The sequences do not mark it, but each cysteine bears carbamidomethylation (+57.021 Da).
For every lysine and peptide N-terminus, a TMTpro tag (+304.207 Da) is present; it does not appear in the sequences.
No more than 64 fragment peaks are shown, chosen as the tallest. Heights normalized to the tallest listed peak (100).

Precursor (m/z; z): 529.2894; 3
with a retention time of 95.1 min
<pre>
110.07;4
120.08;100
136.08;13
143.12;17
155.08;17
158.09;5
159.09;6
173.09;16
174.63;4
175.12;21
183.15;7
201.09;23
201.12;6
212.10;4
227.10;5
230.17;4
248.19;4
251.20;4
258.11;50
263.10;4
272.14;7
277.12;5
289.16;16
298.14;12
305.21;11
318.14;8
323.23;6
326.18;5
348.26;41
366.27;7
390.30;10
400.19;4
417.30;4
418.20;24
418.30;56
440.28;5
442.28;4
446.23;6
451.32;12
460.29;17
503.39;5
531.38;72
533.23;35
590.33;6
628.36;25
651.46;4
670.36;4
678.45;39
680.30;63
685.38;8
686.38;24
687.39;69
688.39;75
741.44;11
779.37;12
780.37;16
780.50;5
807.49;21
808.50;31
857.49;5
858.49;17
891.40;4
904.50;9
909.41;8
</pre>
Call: ILFEVFDENR 50%; alternatively LLFEVFDENR 50%
Leucine and isoleucine cannot be told apart here.
Fragment assignments for the leading candidate: 175.12: y1 +R | 289.16: y2 +N | 418.20: y3 +E | 533.23: y4 +D | 680.30: y5 +F | 779.37: y6 +V | 418.30: b1 +I | 531.38: b2 +L | 678.45: b3 +F | 807.49: b4 +E | 158.09: y1-NH3 | 272.14: y2-NH3 | 400.19: y3-H2O | 390.30: a1 | 503.39: a2 | 263.10: internal-FD | 277.12: internal-FE | 120.08: imm. F | 305.21: tag ion

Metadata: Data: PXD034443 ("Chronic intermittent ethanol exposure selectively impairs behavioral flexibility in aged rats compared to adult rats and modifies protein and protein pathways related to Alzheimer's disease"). The material is from Rattus norvegicus. Enzyme: trypsin. For these measurements the instrument was Q Exactive HF.